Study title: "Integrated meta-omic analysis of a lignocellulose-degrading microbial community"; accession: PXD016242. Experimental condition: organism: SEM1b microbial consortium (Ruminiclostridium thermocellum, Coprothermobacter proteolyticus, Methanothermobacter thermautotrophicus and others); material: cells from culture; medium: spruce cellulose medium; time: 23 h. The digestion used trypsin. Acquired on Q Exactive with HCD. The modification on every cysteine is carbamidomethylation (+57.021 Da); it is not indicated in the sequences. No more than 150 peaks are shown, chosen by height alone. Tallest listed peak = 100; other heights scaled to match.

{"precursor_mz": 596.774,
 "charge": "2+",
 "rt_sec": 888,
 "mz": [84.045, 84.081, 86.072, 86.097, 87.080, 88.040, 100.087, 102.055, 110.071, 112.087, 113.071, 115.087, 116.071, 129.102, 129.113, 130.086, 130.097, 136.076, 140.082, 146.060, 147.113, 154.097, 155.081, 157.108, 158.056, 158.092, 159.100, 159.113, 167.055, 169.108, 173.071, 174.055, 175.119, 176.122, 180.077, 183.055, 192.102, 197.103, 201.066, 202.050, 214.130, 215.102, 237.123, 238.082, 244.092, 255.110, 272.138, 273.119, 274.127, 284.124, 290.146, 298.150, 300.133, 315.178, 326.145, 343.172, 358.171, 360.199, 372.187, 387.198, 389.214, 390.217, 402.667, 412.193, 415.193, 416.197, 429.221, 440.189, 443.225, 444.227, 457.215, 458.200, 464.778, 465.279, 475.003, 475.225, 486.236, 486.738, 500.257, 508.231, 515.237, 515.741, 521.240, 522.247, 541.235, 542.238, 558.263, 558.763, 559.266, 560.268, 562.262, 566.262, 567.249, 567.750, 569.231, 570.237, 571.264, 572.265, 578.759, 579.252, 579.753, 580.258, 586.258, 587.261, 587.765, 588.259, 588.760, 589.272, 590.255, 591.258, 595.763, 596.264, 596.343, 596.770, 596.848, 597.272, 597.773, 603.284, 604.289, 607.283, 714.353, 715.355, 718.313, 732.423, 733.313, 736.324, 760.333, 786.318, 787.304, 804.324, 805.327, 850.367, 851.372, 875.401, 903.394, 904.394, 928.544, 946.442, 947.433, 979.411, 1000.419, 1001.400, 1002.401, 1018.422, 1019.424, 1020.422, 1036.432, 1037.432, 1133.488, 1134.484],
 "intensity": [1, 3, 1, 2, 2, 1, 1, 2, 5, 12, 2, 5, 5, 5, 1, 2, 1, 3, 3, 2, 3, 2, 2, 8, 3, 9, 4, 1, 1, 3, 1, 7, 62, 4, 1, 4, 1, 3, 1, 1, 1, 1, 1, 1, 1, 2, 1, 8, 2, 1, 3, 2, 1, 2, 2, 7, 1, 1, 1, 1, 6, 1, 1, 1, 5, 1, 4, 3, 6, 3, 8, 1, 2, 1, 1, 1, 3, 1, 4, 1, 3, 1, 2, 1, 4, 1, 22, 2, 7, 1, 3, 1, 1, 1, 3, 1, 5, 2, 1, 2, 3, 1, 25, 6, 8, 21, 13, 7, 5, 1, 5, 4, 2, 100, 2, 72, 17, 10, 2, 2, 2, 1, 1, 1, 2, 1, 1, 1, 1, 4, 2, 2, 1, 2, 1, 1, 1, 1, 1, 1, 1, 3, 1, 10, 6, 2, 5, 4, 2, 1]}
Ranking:
  RGENEW[Dioxidation]VDR (prob. 0.90)
PTMs: dioxidation on W6; Monoisotopic mass: 1191.5269 Da; Protein: Elongation factor Tu (tuf, B5Y989); Species: Coprothermobacter proteolyticus; Precursor neutral mass: 1191.533 Da
Fragment matches: 84.05 imm E-H2O; 88.04 imm D; 102.06 imm E; 112.09 imm R-NH3; 129.11 a1; 157.11 y1-H2O; 158.09 y1-NH3; 175.12 y1; 176.12 y1 M+1; 197.10 b2-NH3; 214.13 b2; 215.10 int(VD); 244.09 int(EN); 272.14 y2-H2O; 273.12 y2-NH3; 290.15 y2; 315.18 a3; 326.15 b3-NH3; 343.17 b3; 372.19 y3-NH3; 389.21 y3; 390.22 y3 M+1; 402.67 b6^2+; 429.22 a4; 440.19 b4-NH3; 457.22 b4; 558.26 a5; 559.27 a5 M+1; 560.27 a5 M+2; 569.23 b5-NH3; 570.24 b5-NH3 M+1; 586.26 b5; 587.26 b5 M+1; 587.77 parent-H2O^2+; 588.26 parent-NH3^2+; 588.76 parent-NH3^2+ M+1; 589.27 y4-H2O; 590.26 y4-NH3; 591.26 y4-NH3 M+1; 596.77 parent^2+; 597.27 parent^2+ M+1; 597.77 parent^2+ M+2; 607.28 y4; 718.31 y5-H2O; 736.32 y5; 786.32 b6-H2O; 787.30 b6-NH3; 804.32 b6; 805.33 b6 M+1; 850.37 y6; 851.37 y6 M+1; 875.40 a7; 903.39 b7; 904.39 b7 M+1; 979.41 y7; 1000.42 b8-H2O; 1001.40 b8-NH3; 1002.40 b8-NH3 M+1; 1018.42 b8; 1019.42 b8 M+1; 1020.42 b8 M+2; 1036.43 y8; 1037.43 y8 M+1